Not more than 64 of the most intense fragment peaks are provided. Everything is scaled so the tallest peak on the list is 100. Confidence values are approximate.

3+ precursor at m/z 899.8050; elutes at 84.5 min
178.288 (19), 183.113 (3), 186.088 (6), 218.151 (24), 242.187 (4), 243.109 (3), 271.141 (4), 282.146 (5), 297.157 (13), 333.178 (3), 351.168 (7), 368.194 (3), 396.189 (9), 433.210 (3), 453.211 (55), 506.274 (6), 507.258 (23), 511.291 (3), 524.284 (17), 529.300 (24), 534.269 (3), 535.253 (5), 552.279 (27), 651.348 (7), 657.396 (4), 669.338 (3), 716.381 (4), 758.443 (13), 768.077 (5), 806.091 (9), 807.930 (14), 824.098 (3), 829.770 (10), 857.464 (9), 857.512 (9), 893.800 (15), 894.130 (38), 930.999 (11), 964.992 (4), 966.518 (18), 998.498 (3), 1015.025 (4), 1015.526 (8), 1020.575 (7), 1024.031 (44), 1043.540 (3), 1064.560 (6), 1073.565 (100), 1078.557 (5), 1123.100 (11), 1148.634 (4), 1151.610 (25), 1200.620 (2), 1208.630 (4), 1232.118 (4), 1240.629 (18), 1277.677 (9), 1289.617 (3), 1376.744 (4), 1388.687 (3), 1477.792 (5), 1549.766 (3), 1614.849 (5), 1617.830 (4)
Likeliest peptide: (pyro)-QVANGVVDAFVHTVEQYVTKPVDAK
Reliability: 99%
Modifications: cyclisation to pyroglutamate on the N-terminus; Elemental formula: C122H189N31O38; Precursor error: +4.5 ppm; Backbone bonds with an ion: 21 of 24; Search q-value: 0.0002; Source protein: NADPH-dependent aldehyde reductase YqhD (yqhD, Q46856); Measured neutral mass: 2696.393 Da
Explained peaks: 218.151 y2 | 333.178 y3 | 529.300 y5 | 657.396 y6 | 758.443 y7 | 857.512 y8 | 1020.575 y9 | 1148.634 y10 | 1277.677 y11 | 1376.744 y12 | 1477.792 y13 | 1614.849 y14 | 807.930 y14++ | 857.464 y15++ | 930.999 y16++ | 966.518 y17++ | 1024.031 y18++ | 1073.565 y19++ | 1123.100 y20++ | 1151.610 y21++ | 1208.630 y22++ | 806.091 y22+++ | 829.770 y23+++ | 282.146 b3 | 396.189 b4 | 453.211 b5 | 552.279 b6 | 651.348 b7 | 1549.766 b15 | 1240.629 b23++ | 511.291 y5-H2O | 1015.025 y18-H2O++ | 1015.526 y18-NH3++ | 1064.560 y19-H2O++ | 534.269 b6-H2O | 535.253 b6-NH3 | 1232.118 b23-NH3++ | 183.113 a2 | 368.194 a4 | 524.284 a6 | 893.800 prec-H2O+++ | 894.130 prec-NH3+++ | 186.088 AN internal | 243.109 ANG internal | 271.141 NGV internal | 433.210 VDAF internal

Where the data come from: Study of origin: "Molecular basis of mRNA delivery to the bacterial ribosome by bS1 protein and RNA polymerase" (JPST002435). The sample was prepared from Escherichia coli. Recorded for this sample: fraction: peptide SEC fraction 6. Digest: trypsin. Instrument: Orbitrap Fusion Lumos; fragmentation: HCD.